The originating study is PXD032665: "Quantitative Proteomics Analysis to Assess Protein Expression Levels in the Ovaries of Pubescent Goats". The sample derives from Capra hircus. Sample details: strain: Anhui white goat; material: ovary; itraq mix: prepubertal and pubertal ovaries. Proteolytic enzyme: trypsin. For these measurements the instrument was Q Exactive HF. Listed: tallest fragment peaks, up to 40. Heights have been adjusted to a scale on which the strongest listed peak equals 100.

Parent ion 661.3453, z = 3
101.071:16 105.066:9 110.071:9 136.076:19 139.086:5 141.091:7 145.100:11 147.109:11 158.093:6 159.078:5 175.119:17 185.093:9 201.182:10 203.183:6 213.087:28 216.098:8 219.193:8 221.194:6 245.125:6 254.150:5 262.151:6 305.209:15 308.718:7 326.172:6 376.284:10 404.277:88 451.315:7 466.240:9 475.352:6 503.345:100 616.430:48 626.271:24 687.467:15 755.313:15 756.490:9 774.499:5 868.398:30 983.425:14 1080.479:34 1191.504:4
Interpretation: [+304.2054]-VVLASQPDLEC[+57.0215]GFSR
Estimated probability: 99%
Mods: an iTRAQ 8-plex tag on the N-terminus and carbamidomethylation on C11
Precursor error: -5.3 ppm
Stretches of unproven order: G12-F13
Assigned peaks:
101.071 16 immonium Q
105.066 9 unknown
110.071 9 unknown
136.076 19 unknown
139.086 5 unknown
141.091 7 unknown
145.100 11 unknown
147.109 11 unknown
158.093 6 y1-NH3
159.078 5 int. AS
175.119 17 y1
185.093 9 int. PD-CO
201.182 10 unknown
203.183 6 unknown
213.087 28 int. PD
216.098 8 int. SQ
219.193 8 unknown
221.194 6 unknown
245.125 6 y2-NH3
254.150 5 unknown
262.151 6 y2
305.209 15 unknown
308.718 7 unknown
326.172 6 int. PDL
376.284 10 a1
404.277 88 b1
451.315 7 unknown
466.240 9 y4
475.352 6 a2
503.345 100 b2
616.430 48 b3
626.271 24 y5
687.467 15 b4
755.313 15 y6
756.490 9 b5-H2O
774.499 5 b5
868.398 30 y7
983.425 14 y8
1080.479 34 y9
1191.504 4 y10-NH3